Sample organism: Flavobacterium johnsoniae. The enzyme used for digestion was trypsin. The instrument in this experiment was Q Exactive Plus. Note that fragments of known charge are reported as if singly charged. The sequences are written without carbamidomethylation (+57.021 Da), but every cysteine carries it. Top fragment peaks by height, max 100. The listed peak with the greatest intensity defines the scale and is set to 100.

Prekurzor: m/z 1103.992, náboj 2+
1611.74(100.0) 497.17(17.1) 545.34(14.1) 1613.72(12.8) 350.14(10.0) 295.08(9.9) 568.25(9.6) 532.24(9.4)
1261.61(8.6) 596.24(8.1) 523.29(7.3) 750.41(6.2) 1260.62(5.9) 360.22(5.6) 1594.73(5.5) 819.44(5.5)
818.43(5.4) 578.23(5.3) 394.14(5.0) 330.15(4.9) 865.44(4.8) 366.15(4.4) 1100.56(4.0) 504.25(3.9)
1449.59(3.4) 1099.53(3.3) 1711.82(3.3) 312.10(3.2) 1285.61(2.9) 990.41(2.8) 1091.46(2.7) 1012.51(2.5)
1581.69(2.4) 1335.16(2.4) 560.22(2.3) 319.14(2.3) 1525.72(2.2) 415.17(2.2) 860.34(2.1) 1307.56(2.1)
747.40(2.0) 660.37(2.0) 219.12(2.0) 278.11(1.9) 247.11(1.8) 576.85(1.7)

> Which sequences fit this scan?
1. TTM[+15.9949]M[+15.9949]VPDNWSFDQVYNVK (99%)

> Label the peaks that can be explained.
{"y3": 360.22, "y4": 523.29, "y6": 750.41, "y7": 865.44, "y8": 1012.51, "y9": 1099.53, "y10": 1285.61, "y13": 1611.74, "b3": 350.14, "b4": 497.17, "b5": 596.24, "y13-NH3": 1594.73, "b5-CH4SO": 532.24, "b5-H2O": 578.23, "a5": 568.25, "internal M[+15.9949]V-CO": 219.12, "internal M[+15.9949]V": 247.11, "internal YN": 278.11, "internal M[+15.9949]M[+15.9949]": 295.08, "internal M[+15.9949]M[+15.9949]V": 394.14}

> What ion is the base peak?
m/z: 1611.74 | Ion: y13 | Description: the last 13 residues (PDNWSFDQVYNVK), charge 1+

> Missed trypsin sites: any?
The peptide contains none.

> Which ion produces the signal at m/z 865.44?
m/z 865.44, ion y7, the last 7 residues (DQVYNVK), charge 1+.

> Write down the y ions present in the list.
y3, y4, y6, y7, y8, y9, y10 and y13.